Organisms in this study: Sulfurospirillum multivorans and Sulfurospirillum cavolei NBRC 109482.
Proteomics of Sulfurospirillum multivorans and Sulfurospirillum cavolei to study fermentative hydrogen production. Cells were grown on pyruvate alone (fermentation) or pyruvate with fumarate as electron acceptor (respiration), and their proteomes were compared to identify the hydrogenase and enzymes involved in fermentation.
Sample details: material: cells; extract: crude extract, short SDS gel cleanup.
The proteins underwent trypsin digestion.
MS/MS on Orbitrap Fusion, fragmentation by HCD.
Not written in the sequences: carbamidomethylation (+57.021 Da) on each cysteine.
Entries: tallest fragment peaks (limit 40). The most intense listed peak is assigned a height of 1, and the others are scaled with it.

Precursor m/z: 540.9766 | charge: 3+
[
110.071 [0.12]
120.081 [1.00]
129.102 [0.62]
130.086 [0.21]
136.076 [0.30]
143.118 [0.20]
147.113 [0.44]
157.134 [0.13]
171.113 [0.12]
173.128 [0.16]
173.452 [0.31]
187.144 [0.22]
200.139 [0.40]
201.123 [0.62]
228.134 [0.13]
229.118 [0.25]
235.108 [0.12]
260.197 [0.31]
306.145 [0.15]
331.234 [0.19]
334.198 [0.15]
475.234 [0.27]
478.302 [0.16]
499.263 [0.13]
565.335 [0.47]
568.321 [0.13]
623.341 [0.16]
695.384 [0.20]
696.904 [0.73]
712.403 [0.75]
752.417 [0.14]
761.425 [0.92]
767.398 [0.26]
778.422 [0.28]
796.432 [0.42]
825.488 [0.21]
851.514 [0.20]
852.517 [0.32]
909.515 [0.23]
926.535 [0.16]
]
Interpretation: VENRPVTLFSFALK
Probability: 99%
Molecular formula: C76H121N19O20
Calculated mass: 1619.9035 Da
Source protein: diguanylate cyclase (SMUL_0525, A0AA86DYM5)
Observed mass: 1619.908 Da
Order taken from the database: N3-R4, P5-V6
Interpreted peaks: 120.081 -> immonium F; 129.102 -> y1-18; 130.086 -> y1-17; 147.113 -> y1; 201.123 -> a2; 229.118 -> b2; 235.108 -> int. FS; 260.197 -> y2; 306.145 -> int. SFA; 331.234 -> y3; 478.302 -> y4; 499.263 -> b4; 565.335 -> y5; 695.384 -> b6; 696.904 -> y12^2+; 712.403 -> y6; 752.417 -> y13-18^2+; 761.425 -> y13^2+; 778.422 -> b7-18; 796.432 -> b7; 825.488 -> y7; 909.515 -> b8; 926.535 -> y8